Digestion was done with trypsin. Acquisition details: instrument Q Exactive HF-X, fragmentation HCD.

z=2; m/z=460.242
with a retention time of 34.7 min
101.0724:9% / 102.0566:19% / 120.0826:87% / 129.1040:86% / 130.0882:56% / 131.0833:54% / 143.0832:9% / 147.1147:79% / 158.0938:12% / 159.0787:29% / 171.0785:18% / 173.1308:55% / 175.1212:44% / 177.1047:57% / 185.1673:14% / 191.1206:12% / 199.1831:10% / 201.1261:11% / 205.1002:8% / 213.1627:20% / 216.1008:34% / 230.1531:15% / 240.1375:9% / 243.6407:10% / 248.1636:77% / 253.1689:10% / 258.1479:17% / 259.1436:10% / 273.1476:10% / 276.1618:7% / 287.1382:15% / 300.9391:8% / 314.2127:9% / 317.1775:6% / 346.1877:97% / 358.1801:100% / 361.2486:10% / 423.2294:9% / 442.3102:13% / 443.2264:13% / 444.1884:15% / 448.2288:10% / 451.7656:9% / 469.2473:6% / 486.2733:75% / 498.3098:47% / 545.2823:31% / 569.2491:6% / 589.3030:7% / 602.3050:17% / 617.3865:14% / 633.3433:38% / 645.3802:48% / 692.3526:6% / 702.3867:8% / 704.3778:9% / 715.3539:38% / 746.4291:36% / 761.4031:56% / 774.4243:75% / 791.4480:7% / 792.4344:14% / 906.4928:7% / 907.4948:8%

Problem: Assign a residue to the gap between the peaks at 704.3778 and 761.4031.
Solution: The gap equals 57.0253 and corresponds to glycine (G), which has a residue mass of 57.0215.

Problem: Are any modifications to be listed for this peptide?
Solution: No, none.

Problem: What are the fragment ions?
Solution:
175.1212,y1+ +R
486.2733,y4+ +PVD
243.6407,y4++
633.3433,y5+ +F
317.1775,y5++
704.3778,y6+ +A
761.4031,y7+ +G
159.0787,b2+ +SA
216.1008,b3+ +G
287.1382,b4+ +A
158.0938,y1-NH3+
469.2473,y4-NH3+
131.0833,a2+
259.1436,a4+
120.0826,imm(F)

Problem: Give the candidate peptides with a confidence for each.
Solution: SAGAFPVDR
Certainty: almost certain, 98%